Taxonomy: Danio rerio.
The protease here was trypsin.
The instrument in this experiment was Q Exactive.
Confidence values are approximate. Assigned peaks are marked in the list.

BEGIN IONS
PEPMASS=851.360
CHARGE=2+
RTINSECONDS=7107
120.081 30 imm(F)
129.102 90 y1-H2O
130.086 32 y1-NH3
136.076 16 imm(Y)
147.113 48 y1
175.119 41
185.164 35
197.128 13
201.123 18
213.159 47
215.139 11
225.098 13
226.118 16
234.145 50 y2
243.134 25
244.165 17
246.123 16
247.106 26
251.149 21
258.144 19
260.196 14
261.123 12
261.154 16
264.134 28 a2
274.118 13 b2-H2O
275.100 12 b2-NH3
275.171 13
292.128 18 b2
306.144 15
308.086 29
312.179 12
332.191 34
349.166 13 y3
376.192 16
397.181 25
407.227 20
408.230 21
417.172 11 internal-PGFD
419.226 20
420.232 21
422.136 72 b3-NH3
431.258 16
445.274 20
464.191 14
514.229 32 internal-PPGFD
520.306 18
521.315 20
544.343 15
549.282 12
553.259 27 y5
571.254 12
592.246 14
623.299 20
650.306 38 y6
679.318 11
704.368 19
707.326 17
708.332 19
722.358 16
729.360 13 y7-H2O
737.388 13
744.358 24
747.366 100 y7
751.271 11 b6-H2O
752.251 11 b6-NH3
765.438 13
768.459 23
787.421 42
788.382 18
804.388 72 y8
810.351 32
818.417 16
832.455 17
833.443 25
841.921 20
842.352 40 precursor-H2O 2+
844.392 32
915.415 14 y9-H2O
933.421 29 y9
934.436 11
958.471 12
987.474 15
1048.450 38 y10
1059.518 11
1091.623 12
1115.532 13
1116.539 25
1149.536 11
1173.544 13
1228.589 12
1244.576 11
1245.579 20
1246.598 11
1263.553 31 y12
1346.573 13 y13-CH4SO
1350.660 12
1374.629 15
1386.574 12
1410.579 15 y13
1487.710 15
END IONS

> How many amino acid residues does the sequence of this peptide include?
Peptide length = 15 residues.

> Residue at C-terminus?
K (lysine).

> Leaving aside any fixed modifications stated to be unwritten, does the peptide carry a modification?
Yes. The peptide carries the following: oxidation on M3.

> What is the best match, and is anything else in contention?
QYM(ox)SQDEGPPGFDSK
Chance of being right: 99%
Looks chimeric with: IVLEEGTLHTTEGSGR, 2+, precursor 849.93. Ions: y1 175.12, b2 213.16, y4 376.19, y7 707.33, y8 844.39, y11 1115.53, y12 1244.58